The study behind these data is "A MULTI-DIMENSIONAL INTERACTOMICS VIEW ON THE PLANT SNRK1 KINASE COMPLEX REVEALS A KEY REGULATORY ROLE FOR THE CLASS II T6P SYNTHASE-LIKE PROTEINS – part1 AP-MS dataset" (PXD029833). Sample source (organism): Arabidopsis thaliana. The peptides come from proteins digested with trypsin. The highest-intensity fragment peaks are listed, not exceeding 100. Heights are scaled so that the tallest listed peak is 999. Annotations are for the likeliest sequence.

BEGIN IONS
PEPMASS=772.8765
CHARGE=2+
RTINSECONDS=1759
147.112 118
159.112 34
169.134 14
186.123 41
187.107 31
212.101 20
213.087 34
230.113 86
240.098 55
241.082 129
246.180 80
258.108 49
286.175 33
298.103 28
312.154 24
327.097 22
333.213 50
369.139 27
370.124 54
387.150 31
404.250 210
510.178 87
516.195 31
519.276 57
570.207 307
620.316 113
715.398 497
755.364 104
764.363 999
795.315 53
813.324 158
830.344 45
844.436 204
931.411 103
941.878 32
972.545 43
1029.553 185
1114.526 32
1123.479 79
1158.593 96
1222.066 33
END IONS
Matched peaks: 764.36 p-NH3++; 715.40 y7+; 404.25 y4+; 844.44 y8+; 1029.55 y10+; 813.32 b7-NH3+; 241.08 b2-NH3+; 147.11 y1+; 1158.59 y11+; 230.11 a2+; 246.18 y2+; 1123.48 b10-H2O+; 519.28 y5+; 240.10 b2-H2O+; 370.12 b3-NH3+; 333.21 y3+; 258.11 b2+; 830.34 b7+; 186.12 GK internal; 159.11 SV-CO internal; 187.11 SV internal; 387.15 b3+; 516.20 b4+; 369.14 b3-H2O+; 312.15 PVD internal
Leading candidate: QEEEGKEPVDASVK 99%
PTMs: none
Formula: C64H105N17O27
Intensity explained: 76%
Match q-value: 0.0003
Precursor neutral mass: 1543.738 Da